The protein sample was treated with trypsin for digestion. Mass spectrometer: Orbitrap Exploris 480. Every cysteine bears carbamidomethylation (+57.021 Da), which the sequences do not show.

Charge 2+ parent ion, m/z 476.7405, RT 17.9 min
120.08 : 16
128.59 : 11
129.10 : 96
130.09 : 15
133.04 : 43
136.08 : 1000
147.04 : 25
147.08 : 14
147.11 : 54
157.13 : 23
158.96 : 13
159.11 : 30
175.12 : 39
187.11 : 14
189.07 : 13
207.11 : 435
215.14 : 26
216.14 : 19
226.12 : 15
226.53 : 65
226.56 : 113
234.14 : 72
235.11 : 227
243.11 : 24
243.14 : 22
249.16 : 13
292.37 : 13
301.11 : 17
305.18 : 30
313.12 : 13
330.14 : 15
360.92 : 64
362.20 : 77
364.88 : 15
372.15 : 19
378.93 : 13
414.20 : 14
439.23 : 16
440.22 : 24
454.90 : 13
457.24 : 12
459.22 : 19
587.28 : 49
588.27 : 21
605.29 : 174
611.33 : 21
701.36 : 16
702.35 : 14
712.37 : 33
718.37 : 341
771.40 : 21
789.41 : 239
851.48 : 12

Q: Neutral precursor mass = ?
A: 951.466 Da [(m/z − 1.00728) × 2].

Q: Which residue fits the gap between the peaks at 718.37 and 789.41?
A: The distance between the peaks is 71.04, which fits the residue mass of alanine (A), 71.04.

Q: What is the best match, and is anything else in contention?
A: YALENGASK (prob. 99%)

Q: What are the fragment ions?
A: 129.10 y1-H2O | 130.09 y1-NH3 | 136.08 imm Y | 147.11 y1 | 207.11 a2 | 215.14 int. LE-CO | 216.14 y2-H2O | 234.14 y2 | 235.11 b2 | 243.11 int. NGA | 243.14 int. LE | 301.11 int. ENG | 305.18 y3 | 362.20 y4 | 372.15 int. ENGA | 414.20 int. LENG | 459.22 b4-H2O | 587.28 y6-H2O | 605.29 y6 | 718.37 y7 | 771.40 y8-H2O | 789.41 y8

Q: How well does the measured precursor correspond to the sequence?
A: Against the calculated m/z of 476.7404, the error is +0.3 ppm.

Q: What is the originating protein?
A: Phosphoglycerate kinase (DAEQUDRAFT_729819, A0A165NDY9, Daedalea quercina), residues 49 to 57; number of other genes with the same peptide: 1.

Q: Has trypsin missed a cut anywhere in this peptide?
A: Zero.

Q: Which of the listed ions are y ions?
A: y1, y2, y3, y4, y6, y7 and y8.